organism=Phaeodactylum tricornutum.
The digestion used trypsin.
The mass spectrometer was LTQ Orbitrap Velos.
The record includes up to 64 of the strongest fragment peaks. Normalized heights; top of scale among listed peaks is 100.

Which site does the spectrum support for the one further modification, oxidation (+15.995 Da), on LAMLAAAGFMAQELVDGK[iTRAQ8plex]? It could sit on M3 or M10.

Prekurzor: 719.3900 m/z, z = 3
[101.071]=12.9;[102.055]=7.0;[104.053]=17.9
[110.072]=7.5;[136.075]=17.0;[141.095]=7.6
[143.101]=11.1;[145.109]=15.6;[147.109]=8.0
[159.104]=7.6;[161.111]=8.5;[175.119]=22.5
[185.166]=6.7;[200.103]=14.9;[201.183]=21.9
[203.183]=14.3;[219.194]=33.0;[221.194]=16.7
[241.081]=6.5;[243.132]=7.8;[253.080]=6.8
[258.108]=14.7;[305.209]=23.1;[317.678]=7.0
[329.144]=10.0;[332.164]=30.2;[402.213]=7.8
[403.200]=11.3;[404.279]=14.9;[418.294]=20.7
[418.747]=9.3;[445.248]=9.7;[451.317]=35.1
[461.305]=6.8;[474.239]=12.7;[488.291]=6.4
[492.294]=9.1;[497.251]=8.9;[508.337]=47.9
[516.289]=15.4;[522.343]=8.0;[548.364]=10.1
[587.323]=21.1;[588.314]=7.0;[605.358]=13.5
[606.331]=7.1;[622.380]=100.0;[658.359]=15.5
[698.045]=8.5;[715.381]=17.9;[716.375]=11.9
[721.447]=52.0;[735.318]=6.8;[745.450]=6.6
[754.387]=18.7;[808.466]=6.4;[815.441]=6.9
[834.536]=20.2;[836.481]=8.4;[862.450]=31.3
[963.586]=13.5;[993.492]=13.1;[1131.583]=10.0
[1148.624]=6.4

The site is M3: LAM[Oxidation]LAAAGFMAQELVDGK[iTRAQ8plex]. Agreement with b3 at 332.164, b6 at 587.323 and b9 at 862.450 is found for M3 but not for M10.

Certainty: 0.99
Fragment annotation: 101.071 imm Q; 102.055 imm E; 104.053 imm M; 200.103 internal AAG; 329.144 internal AQE; 332.164 b3; 403.200 internal AM[Oxidation]LA; 445.248 b4; 451.317 y1; 488.291 a5; 508.337 y2; 516.289 b5; 587.323 b6; 605.358 y3-H2O; 658.359 b7; 715.381 b8; 862.450 b9; 993.492 b10